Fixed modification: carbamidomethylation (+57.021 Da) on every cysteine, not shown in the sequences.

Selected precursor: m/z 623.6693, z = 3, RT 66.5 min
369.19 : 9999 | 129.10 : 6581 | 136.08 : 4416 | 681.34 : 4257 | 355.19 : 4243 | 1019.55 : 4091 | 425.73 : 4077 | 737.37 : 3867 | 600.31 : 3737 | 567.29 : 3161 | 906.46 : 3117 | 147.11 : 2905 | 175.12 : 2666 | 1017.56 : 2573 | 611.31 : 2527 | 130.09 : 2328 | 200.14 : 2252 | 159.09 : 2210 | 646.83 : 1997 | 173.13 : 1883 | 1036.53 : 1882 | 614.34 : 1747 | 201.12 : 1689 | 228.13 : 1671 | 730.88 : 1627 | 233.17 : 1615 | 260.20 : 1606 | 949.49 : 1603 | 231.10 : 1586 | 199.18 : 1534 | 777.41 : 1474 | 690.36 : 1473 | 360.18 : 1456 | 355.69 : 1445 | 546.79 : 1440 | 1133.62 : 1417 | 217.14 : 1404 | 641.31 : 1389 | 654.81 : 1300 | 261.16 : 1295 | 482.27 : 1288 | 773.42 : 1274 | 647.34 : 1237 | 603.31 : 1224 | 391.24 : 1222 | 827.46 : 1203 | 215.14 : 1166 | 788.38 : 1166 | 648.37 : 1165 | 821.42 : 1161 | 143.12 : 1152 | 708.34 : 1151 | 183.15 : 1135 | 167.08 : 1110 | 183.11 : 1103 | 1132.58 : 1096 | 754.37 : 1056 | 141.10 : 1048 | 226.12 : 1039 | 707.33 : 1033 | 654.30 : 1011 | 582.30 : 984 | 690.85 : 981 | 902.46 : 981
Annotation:
y1	147.11
y2	260.20
y3	391.24
y6	648.37
y7	777.41
y8	906.46
y9	1019.55
b6	600.31
b7	737.37
b7++	369.19
b8++	425.73
b9++	482.27
b10++	546.79
b11++	611.31
b12++	646.83
b13++	690.36
y1-H2O	129.10
y1-NH3	130.09
b6-H2O	582.30
b7-H2O++	360.18
b13-H2O++	681.34
b14-H2O++	730.88
Peptide call: RVEGASHLLEEASVMLK (0.99)
Modified residues: none
Elemental formula: C80H137N23O26S
Theoretical neutral mass: 1867.9826 Da
Mass error: +1.9 ppm
Share of listed intensity explained: 48%
Bonds covered: 11 of 16

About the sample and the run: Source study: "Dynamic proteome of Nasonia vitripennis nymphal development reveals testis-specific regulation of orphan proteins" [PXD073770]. The biological material was derived from Nasonia vitripennis. Digestion protease: trypsin. What were the spectra measured on? Q Exactive HF.